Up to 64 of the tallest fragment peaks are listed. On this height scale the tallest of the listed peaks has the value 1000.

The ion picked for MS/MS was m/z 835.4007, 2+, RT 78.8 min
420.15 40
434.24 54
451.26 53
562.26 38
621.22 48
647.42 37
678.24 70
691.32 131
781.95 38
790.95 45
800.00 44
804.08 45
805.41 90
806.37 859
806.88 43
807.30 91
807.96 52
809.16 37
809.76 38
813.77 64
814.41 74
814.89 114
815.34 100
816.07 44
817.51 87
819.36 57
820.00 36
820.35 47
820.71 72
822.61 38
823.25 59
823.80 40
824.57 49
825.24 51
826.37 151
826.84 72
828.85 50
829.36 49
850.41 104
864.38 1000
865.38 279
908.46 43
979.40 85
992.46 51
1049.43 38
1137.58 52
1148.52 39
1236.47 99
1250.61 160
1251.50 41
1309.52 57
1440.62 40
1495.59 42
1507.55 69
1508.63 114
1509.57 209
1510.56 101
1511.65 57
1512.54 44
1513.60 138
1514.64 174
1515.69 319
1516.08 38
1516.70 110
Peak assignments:
* 621.22 = y4
* 678.24 = y5
* 864.38 = y6
* 979.40 = y7
* 1236.47 = y9
* 434.24 = b1
* 562.26 = b2
* 691.32 = b3
* 806.37 = b4
* 992.46 = b5
* 1049.43 = b6
* 1309.52 = b8
* 1495.59 = b9
* 826.37 = precursor-H2O++
* 865.38 = y6 13C
Matches: {"[TMTpro]-EQEDWGPYWR": "99%"}
PTMs: a TMTpro tag on the N-terminus; Formula: C71[13C]7H105N17[15N]2O22; Calculated mass: 1668.7857 Da; Precursor mass error: +0.7 ppm; Intensity explained: 45%; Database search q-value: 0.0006; Neutral mass: 1668.787 Da

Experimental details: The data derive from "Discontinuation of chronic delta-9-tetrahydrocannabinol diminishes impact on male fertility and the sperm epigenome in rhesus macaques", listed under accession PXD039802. Derived from Macaca mulatta. Conditions of this sample: run type: fraction series; material: seminal fluid; mixed conditions: pre-THC, moderate THC, heavy THC and post-discontinuation samples plus pooled reference. Digestion protease: trypsin. Instrument | Orbitrap Fusion. Fragments were measured at unit resolution, so match them within 0.5 m/z.